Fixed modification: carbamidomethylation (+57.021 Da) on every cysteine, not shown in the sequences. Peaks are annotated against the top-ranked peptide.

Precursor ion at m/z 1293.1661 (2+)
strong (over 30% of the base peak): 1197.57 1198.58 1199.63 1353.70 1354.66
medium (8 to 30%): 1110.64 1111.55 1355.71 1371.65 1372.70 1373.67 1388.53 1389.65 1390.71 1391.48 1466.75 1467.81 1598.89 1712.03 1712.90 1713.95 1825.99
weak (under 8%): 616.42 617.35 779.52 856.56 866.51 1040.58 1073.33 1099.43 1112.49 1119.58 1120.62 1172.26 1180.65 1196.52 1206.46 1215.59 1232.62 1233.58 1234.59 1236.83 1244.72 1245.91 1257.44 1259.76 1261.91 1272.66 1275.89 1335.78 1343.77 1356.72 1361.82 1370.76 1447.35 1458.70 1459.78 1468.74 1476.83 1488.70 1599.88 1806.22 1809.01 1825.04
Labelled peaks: 616.42 y6 | 779.52 y7 +Y | 866.51 y8 +S | 1110.64 y10 +PF | 1197.57 y11 +S | 1353.70 y13 +GV | 1466.75 y14 +L | 1712.03 y16 +NM | 1825.04 y17 +L | 1119.58 b11 | 1232.62 b12 +L | 1180.65 y11-NH3 | 1335.78 y13-H2O | 1215.59 b12-NH3 | 1272.66 b13-NH3 | 1370.76 b14-H2O | 1371.65 b14-NH3 | 1458.70 b15-NH3 | 1198.58 y11 isotope | 1372.70 b14-NH3 isotope | 1459.78 b15-NH3 isotope
Assignment: VGSSESTLLNMLGVSPFSYGLAVEK (high)
Monoisotopic mass: 2584.3095 Da
Mass error: +3.2 ppm
Backbone bonds with an ion: 9 of 24
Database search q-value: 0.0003
Neutral mass: 2584.318 Da

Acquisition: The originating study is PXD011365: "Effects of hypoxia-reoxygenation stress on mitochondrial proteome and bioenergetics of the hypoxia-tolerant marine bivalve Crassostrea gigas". Sample: Magallana gigas. Sample conditions: material: gill mitochondria; extract: phosphoprotein-enriched mitochondrial proteins. The peptides come from proteins digested with trypsin. Expect fragment mass errors of up to 0.5 m/z.